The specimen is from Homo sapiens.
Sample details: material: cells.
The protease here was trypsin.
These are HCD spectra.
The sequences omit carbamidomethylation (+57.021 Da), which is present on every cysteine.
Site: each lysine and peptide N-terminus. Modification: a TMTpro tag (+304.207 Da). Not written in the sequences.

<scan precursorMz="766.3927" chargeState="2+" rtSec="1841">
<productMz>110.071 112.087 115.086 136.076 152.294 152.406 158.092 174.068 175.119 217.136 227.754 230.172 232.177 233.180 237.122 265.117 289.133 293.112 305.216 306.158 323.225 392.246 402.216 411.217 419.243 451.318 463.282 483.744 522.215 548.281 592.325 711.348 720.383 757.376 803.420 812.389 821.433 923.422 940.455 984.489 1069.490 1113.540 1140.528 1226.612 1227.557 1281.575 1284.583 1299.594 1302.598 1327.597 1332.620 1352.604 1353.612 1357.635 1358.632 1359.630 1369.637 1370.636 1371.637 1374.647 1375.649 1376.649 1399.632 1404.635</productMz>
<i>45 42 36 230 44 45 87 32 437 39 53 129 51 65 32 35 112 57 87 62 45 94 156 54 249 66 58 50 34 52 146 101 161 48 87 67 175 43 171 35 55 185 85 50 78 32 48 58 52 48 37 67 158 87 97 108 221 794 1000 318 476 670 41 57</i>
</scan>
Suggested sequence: SAEQTYELMR
Posterior probability: 99%
Precursor mass error: +2.3 ppm
Organism: Homo sapiens
Fragment matches: [(112.09, "imm. R-NH3"), (136.08, "imm. Y"), (158.09, "y1-NH3"), (175.12, "y1"), (289.13, "y2-NH3"), (305.22, "tag ion"), (306.16, "y2"), (392.25, "b1"), (402.22, "y3-NH3"), (419.24, "y3"), (463.28, "b2"), (522.22, "int EQTY"), (548.28, "y4"), (592.33, "b3"), (711.35, "y5"), (720.38, "b4"), (757.38, "prec-H2O 2+"), (803.42, "b5-H2O"), (812.39, "y6"), (821.43, "b5"), (923.42, "y7-NH3"), (940.46, "y7"), (984.49, "b6"), (1069.49, "y8"), (1113.54, "b7"), (1140.53, "y9"), (1226.61, "b8")]